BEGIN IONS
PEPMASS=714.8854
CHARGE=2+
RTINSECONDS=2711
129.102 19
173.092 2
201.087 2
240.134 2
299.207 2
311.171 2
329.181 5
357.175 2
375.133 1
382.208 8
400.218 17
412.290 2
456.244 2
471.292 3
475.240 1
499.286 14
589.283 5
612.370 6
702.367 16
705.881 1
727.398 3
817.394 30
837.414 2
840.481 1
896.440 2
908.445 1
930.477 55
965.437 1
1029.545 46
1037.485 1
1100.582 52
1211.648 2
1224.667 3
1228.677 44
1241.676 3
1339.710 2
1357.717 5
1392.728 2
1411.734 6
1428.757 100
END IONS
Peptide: AEKAVIDLNNRW, confident
Error: +2.9 ppm
Bonds covered: 10 of 11
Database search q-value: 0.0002
Protein's organism: Homo sapiens
Neutral mass: 1427.756 Da
Order taken from the database: N10-R11
Ions assigned: [(173.092, "a(2)"), (201.087, "b(2)"), (299.207, "int KAV"), (311.171, "b(3)-H2O"), (329.181, "b(3)"), (382.208, "b(4)-H2O"), (400.218, "b(4)"), (412.290, "int KAVI"), (456.244, "int IDLN"), (471.292, "a(5)"), (475.240, "y(3)"), (499.286, "b(5)"), (589.283, "y(4)"), (612.370, "b(6)"), (702.367, "y(5)"), (705.881, "prec-H2O++"), (727.398, "b(7)"), (817.394, "y(6)"), (840.481, "b(8)"), (930.477, "y(7)"), (1029.545, "y(8)"), (1100.582, "y(9)"), (1211.648, "y(10)-NH3"), (1224.667, "b(11)"), (1228.677, "y(10)"), (1339.710, "y(11)-H2O"), (1357.717, "y(11)"), (1428.757, "prec")]

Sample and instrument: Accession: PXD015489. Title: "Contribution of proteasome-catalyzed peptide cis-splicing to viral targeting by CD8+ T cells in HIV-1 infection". The sample comes from Homo sapiens. Recorded for this sample: strain: C8166; material: T cell line cells; treatment: uninfected; extract: HLA class I-bound peptides (W6/32 immunoprecipitation). Enzyme field: none; sample not digested. These spectra were measured on Orbitrap Fusion Lumos.